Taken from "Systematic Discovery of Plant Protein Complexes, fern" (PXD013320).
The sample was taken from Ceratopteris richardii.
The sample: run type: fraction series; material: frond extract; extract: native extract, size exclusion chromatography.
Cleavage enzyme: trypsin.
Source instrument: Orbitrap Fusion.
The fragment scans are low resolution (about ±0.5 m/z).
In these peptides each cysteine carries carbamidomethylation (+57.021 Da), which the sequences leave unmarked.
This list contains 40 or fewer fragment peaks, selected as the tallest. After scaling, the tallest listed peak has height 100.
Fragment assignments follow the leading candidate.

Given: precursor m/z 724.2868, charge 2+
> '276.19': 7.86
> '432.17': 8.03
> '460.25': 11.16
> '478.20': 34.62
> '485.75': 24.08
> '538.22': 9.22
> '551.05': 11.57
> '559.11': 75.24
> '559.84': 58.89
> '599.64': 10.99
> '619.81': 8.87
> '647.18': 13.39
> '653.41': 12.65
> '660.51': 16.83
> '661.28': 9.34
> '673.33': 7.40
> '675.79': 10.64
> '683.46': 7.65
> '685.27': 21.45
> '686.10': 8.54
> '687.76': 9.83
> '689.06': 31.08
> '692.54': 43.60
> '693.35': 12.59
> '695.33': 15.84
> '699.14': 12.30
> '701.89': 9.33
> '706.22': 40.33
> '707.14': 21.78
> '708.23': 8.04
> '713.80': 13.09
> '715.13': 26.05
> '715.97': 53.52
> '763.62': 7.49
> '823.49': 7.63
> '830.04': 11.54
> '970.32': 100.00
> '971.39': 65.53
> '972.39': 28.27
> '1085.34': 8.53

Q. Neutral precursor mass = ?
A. 1446.559 Da, from (m/z − 1.00728) × 2.

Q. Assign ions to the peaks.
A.
685.27	y5
970.32	y8 +PGM
485.75	y8(2+)
1085.34	y9 +D
660.51	y11(2+) +FS
689.06	y12(2+) +G
478.20	b5
460.25	b5-H2O
715.13	p-H2O(2+)
686.10	y5+i
971.39	y8+i

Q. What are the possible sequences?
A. AGFSDPGMDM[Oxidation]M[Oxidation]TR
ID confidence: 85%
Runners-up: AGFSDPGM[Oxidation]DM[Oxidation]MTR (prob. 5%)
Positional isomers that this scan does not fully resolve.